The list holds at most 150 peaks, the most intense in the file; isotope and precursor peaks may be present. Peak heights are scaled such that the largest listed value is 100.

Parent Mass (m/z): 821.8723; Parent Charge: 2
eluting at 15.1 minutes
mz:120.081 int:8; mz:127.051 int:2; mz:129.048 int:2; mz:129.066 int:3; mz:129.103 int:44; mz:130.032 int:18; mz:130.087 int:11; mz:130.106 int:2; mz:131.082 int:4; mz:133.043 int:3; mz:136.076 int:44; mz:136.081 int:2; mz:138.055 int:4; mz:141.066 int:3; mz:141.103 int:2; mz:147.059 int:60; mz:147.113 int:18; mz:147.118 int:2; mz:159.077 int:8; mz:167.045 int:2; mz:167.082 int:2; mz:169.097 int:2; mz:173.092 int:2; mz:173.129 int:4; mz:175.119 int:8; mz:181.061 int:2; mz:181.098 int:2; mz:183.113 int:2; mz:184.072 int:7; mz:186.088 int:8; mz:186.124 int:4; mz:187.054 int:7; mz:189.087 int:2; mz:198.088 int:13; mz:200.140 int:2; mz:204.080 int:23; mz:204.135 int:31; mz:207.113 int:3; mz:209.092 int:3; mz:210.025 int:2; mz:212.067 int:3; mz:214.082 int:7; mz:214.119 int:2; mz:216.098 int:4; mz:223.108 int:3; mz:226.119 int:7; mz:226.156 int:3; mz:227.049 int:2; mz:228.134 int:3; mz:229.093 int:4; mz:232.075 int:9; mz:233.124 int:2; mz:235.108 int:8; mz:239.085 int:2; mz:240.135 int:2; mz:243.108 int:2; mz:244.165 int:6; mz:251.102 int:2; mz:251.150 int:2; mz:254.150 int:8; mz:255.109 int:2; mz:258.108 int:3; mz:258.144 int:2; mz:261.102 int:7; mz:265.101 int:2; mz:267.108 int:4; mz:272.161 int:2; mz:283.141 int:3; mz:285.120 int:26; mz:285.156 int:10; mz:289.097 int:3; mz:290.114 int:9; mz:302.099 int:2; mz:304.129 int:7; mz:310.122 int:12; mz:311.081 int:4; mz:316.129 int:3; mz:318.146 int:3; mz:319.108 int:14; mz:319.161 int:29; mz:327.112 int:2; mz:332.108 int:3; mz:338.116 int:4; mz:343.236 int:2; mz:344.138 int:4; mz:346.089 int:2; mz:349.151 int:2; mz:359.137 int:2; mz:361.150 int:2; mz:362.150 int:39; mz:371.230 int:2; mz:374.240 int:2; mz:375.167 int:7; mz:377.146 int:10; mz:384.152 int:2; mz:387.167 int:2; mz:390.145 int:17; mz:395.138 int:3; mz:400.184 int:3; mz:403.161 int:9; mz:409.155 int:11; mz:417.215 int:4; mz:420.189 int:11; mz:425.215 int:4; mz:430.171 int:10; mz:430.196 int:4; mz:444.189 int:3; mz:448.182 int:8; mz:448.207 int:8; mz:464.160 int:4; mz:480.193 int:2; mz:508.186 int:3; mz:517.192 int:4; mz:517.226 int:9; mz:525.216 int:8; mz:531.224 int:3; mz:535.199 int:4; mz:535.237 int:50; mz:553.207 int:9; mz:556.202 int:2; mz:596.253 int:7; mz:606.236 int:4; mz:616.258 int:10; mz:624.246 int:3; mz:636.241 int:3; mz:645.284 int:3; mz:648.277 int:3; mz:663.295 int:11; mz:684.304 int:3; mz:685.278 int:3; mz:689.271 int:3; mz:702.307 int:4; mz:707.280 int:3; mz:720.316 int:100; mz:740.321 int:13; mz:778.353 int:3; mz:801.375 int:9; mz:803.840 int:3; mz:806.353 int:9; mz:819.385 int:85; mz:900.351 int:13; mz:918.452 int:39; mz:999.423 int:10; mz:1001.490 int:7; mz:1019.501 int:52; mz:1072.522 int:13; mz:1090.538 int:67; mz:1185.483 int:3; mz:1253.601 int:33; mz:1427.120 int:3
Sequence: ASGC(+71.04)YATVVGQSEDGK
Confidence in the match: 90%
Modified residues: propionamide on C4; Formula: C67H107N19O27S; Theoretical neutral mass: 1641.7305 Da; Mass error: -0.2 ppm; Intensity explained: 67%; Cleavages seen: 14 of 15; From protein: 60S ribosomal protein L2 (PF3D7_0516900, Q8I3T9); Position in protein: 129-144; Protein's organism: Plasmodium falciparum; Neutral mass: 1641.730 Da; Stretches of unproven order: A1-S2
Peak identities:
y1-H2O	129.10
y1-NH3	130.09
y1-H2O+i	130.11
a2	131.08
immonium Y	136.08
b2-H2O	141.07
y1	147.11
b2	159.08
internal AT	173.09
internal GQ	186.09
y2-H2O	186.12
b3-H2O	198.09
internal GC(+71.04)-CO	204.08
y2	204.14
internal YA-CO	207.11
b3	216.10
internal GC(+71.04)	232.08
internal YA	235.11
internal ATV-H2O	254.15
internal ATV	272.16
internal VGQ	285.16
internal EDG	302.10
internal C(+71.04)Y-CO	310.12
internal SGC(+71.04)	319.11
y3	319.16
internal SED	332.11
internal C(+71.04)Y	338.12
a4	362.15
internal ATVV	371.23
b4	390.15
internal GC(+71.04)Y	395.14
internal C(+71.04)YA	409.16
y4-H2O	430.20
y4	448.21
y5-H2O	517.23
a5	525.22
b5-H2O	535.20
y5	535.24
b5	553.21
a6	596.25
b6-H2O	606.24
b6	624.25
y6-H2O	645.28
y6	663.30
y7-H2O	702.31
b7-H2O	707.28
y7	720.32
y8-H2O	801.38
b8-H2O	806.35
y8	819.39
y9	918.45
y10-H2O	1001.49
y10	1019.50
y11-H2O	1072.52
y11	1090.54
y12	1253.60

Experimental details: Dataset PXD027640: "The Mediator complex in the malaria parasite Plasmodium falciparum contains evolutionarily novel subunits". The sample is from Plasmodium falciparum 3D7. Experimental condition: strain: 3D7; genotype: PfMed31 HA-tagged; treatment: bait: PfMed31-HA. Proteolysis: trypsin. Tandem mass spectra were obtained on Q Exactive.